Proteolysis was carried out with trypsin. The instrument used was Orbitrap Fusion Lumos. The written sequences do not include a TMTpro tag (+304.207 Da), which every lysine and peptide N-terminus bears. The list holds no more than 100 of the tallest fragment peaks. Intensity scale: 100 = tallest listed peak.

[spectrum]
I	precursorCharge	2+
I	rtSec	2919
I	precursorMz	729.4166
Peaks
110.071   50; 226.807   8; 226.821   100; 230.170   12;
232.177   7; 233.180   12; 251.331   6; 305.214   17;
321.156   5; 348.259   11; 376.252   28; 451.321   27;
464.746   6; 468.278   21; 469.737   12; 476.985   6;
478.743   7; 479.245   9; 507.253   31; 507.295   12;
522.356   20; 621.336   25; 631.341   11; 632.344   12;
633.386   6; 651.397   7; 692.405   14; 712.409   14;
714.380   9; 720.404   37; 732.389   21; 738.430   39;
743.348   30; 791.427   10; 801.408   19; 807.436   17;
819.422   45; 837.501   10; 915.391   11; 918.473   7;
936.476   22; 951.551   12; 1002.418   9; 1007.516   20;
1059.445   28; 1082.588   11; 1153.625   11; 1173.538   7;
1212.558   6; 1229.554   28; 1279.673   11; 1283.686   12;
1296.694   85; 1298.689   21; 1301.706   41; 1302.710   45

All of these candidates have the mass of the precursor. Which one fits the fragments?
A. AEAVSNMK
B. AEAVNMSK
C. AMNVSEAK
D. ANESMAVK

C

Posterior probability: 99%
Assigned peaks: 305.214: tag ion, 348.259: a_1, 376.252: b_1, 451.321: y_1, 507.295: b_2, 522.356: y_2, 621.336: b_3, 633.386: y_3-H2O, 651.397: y_3, 692.405: a_4, 720.404: b_4, 738.430: y_4, 807.436: b_5, 837.501: y_5, 918.473: b_6-H2O, 936.476: b_6, 951.551: y_6, 1007.516: b_7, 1082.588: y_7